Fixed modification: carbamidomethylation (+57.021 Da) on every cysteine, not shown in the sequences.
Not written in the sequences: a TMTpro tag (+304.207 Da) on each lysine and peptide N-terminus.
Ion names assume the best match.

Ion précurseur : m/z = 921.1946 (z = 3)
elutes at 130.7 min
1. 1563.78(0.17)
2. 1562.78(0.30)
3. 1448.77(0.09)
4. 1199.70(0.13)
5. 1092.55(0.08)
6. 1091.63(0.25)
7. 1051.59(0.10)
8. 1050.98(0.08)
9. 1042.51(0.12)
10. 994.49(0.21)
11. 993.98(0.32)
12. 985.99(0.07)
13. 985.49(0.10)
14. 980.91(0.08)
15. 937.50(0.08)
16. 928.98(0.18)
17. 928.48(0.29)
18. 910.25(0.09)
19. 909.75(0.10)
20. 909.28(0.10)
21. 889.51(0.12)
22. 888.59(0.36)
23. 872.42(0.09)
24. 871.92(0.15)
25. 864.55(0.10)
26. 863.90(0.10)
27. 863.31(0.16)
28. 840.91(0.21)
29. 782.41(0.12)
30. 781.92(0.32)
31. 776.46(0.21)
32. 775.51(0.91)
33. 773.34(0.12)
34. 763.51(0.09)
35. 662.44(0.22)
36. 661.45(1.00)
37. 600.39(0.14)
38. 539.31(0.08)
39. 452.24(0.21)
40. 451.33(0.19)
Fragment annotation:
451.33,y1 +K
661.45,y3 +PI
775.51,y4 +N
888.59,y5 +L
1199.70,y8 +PTL
600.39,y8 2+
452.24,b1 +F
763.51,b4 +PTL
1091.63,b7 +TNI
1448.77,b10 +NEN
1562.78,b11 +N
781.92,b11 2+
937.50,b14 2+ +PTL
993.98,b15 2+ +L
1050.98,b16 2+ +N
871.92,b13-H2O 2+
928.48,b14-H2O 2+
985.99,b15-NH3 2+
1042.51,b16-H2O 2+ or b16-NH3 2+
662.44,y3 13C
776.46,y4 13C
889.51,y5 13C
1092.55,b7 13C
1563.78,b11 13C
Best match: FPTLTNINENNPTLLNPIK
Est. probability: 0.99
Mods: only the fixed ones
Chemical formula: C113[13C]14H207N27[15N]4O36
Theoretical neutral mass: 2760.5671 Da
Precursor error: -1.9 ppm
Intensity explained: 75%
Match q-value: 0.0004
Protein match: NADH-ubiquinone oxidoreductase chain 5 (MT-ND5, P03915)
Observed mass: 2760.562 Da
Order taken from the database: P2-L4, T5-I7, N8-N10, P12-L14, P17-I18

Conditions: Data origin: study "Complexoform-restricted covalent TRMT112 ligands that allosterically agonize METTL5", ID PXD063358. Source organism: Homo sapiens. The sample: strain: Ramos; material: cells; extract: streptavidin enrichment of probe-labelled proteins (protein-directed ABPP); method: TMT multiplex, MS3, Orbitrap; multiplexed conditions: DMSO or competitors FWG-1A, FWG-1B, FWG-2A, FWG-2B (50 µM, 3 h) followed by alkyne probes FWG-3A, FWG-3B, FWG-4A, FWG-4B (10 µM, 1 h); fraction: 10. The digestion used trypsin. Fragmentation: CID. Fragment tolerance: 0.5 m/z.